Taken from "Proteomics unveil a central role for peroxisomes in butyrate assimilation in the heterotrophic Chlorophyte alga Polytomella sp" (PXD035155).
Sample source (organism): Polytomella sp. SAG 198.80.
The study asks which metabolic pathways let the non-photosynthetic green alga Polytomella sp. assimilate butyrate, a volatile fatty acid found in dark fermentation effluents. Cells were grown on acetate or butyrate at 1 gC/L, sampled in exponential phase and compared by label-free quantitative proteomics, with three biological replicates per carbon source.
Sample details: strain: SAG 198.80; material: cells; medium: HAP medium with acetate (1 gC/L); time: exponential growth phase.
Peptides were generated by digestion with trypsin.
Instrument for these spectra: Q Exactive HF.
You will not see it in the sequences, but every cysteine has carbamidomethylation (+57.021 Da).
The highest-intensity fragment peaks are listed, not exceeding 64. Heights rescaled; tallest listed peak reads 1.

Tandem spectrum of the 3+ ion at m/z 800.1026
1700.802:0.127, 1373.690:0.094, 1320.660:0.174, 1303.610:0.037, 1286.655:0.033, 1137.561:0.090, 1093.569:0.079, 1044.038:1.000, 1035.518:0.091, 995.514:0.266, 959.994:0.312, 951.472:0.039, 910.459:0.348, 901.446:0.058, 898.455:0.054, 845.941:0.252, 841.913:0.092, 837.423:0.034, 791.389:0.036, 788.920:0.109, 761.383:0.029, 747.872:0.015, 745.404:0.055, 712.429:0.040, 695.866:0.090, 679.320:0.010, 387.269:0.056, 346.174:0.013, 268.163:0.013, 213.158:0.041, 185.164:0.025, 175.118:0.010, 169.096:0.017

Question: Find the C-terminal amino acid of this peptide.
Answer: R, arginine.

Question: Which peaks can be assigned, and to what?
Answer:
* 175.118 = y(1) +R
* 387.269 = y(3) +VI
* 712.429 = y(6) +PLD
* 695.866 = y(12)^2
* 745.404 = y(13)^2 +V
* 788.920 = y(14)^2 +S
* 845.941 = y(15)^2 +N
* 910.459 = y(16)^2 +E
* 959.994 = y(17)^2 +V
* 995.514 = y(18)^2 +A
* 1044.038 = y(19)^2 +P
* 1093.569 = y(20)^2 +V
* 213.158 = b(2) +VL
* 837.423 = y(15)-NH3^2
* 1035.518 = y(19)-NH3^2
* 185.164 = a(2)
* 169.096 = int PA
* 268.163 = int VPA

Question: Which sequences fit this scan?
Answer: VLVPAVENSVSANSYRPLDVIR (secure)

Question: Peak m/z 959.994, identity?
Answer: m/z 959.994 is identified as y(17)^2, representing the last 17 residues (VENSVSANSYRPLDVIR), charge 2+.

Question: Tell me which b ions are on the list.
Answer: b2.

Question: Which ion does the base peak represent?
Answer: m/z 1044.038 corresponds to y(19)^2, i.e. the last 19 residues (PAVENSVSANSYRPLDVIR), charge 2+.

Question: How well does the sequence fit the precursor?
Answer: The m/z should be 800.1078 in theory, so the error is -6.5 ppm.